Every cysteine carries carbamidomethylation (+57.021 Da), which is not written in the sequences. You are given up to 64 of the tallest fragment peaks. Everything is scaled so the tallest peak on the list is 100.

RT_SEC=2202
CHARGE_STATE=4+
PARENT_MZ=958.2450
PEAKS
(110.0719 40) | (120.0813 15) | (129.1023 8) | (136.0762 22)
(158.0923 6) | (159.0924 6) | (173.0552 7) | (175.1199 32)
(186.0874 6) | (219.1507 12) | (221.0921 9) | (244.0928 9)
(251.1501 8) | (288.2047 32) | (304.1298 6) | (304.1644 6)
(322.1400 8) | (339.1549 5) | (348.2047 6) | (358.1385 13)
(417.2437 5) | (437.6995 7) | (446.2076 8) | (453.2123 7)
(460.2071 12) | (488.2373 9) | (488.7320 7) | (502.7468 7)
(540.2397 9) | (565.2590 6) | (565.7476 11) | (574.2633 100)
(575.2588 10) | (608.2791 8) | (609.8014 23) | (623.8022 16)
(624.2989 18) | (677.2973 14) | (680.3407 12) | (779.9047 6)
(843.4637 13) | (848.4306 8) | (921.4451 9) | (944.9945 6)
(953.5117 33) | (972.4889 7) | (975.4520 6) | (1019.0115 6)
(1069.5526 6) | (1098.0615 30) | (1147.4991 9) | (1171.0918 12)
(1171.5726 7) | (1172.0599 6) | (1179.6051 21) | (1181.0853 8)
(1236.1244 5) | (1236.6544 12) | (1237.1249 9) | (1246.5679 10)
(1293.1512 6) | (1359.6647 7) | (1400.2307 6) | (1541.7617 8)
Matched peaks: y(1) +R = 175.12 | y(2) +I = 288.20 | y(3) +E = 417.24 | y(7) = 843.46 | y(8) +E = 972.49 | y(13)(2+) = 779.90 | y(14)(2+) +H = 848.43 | y(16)(2+) +PL = 953.51 | y(17)(2+) +M = 1019.01 | y(18)(2+) +T = 1069.55 | y(19)(2+) +G = 1098.06 | y(20)(2+) +Y = 1179.61 | y(21)(2+) +I = 1236.12 | b(2) +GD = 173.06 | b(3) +A = 244.09 | b(4) +N = 358.14 | b(6) +IH = 608.28 | b(9)(2+) +SSH = 460.21 | b(11) +LD = 1147.50 | b(11)(2+) = 574.26 | b(12) +V = 1246.57 | b(12)(2+) = 623.80 | b(13) +L = 1359.66 | b(13)(2+) = 680.34 | y(1)-NH3 = 158.09 | y(13)-NH3 = 1541.76 | y(16)-NH3(2+) = 944.99 | y(20)-NH3(2+) = 1171.09 | b(5)-H2O = 453.21 | b(7)-H2O = 677.30 | b(7)-H2O(2+) = 339.15 | b(11)-H2O(2+) = 565.26 | b(11)-NH3(2+) = 565.75 | int AN = 186.09 | int YG = 221.09 | int IH = 251.15 | int YGT-H2O = 304.13 | int YGT = 322.14 | int PLH = 348.20 | imm. H = 110.07 | imm. Y = 136.08 | b(12)(2+) isotope = 624.30
Putative IDs: {"GDANIHSSHLDVLIYGTMPLHTSELREPSIEEIR": "99%"}
PTMs: none; Chemical formula: C166H265N47O55S; Monoisotopic mass: 3828.9105 Da; Error: +10.5 ppm; Backbone bonds with an ion: 20 of 33; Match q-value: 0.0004; Neutral mass: 3828.951 Da; Order not fixed by the main ion series: G1-D2, I5-H6, S7-H9, L10-D11, P19-L20, T22-R26, P28-E31

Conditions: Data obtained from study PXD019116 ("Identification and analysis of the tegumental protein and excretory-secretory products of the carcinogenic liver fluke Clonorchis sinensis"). The study covers Rattus norvegicus and Clonorchis sinensis. The sample: time: adult stage. The peptides come from proteins digested with trypsin. MS used: LTQ Orbitrap Elite.